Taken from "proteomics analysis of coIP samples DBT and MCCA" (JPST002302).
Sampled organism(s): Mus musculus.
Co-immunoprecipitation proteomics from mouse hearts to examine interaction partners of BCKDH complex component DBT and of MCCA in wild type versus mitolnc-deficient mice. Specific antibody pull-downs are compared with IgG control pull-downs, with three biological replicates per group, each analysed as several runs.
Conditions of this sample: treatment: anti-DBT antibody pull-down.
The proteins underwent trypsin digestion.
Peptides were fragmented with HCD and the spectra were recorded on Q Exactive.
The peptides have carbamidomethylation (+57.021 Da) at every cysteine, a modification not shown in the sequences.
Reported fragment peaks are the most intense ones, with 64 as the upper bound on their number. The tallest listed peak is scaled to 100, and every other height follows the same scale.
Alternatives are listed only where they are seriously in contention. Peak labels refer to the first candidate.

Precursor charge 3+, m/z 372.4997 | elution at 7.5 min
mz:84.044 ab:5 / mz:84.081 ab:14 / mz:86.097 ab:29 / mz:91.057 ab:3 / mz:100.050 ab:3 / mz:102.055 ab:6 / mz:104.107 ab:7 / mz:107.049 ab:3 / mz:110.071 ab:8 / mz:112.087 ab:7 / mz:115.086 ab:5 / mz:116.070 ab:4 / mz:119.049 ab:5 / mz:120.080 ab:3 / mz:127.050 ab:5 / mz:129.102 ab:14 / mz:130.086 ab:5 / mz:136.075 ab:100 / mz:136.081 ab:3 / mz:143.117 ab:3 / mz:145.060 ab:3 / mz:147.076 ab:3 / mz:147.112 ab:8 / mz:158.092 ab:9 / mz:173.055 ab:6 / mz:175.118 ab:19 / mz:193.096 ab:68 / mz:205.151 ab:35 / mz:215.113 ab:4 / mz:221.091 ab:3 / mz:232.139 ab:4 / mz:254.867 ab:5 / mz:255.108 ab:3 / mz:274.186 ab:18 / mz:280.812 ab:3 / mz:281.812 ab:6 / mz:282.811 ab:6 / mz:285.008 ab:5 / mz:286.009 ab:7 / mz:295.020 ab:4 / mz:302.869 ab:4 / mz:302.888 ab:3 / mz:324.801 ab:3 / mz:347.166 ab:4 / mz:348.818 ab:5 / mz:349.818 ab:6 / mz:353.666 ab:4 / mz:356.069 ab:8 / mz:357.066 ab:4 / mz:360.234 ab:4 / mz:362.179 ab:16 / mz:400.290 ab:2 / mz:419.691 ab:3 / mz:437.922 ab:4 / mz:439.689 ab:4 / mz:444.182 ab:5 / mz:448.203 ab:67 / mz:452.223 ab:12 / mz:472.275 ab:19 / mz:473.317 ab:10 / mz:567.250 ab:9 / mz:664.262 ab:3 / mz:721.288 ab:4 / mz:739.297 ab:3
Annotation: 136.08 imm. Y | 193.10 a2 | 448.20 y8++ | 175.12 y1 | 362.18 y6++ | 452.22 y4 | 567.25 y5 | 158.09 y1-NH3 | 112.09 imm. R-NH3 | 173.06 internal-GD | 444.18 internal-GDRD | 232.14 y2 | 439.69 y8-NH3++ | 215.11 y2-NH3 | 353.67 y6-NH3++ | 721.29 b7 | 145.06 internal-GD-CO | 221.09 b2 | 419.69 y7++ | 664.26 b6
Interpretation: GYGDRDGYGR
Reliability: 0.99
Mods: none; Molecular formula: C46H66N16O17; Calculated monoisotopic mass: 1114.4792 Da; Intensity explained: 54%; Cleavages seen: 8 of 9; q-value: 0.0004; Precursor neutral mass: 1114.477 Da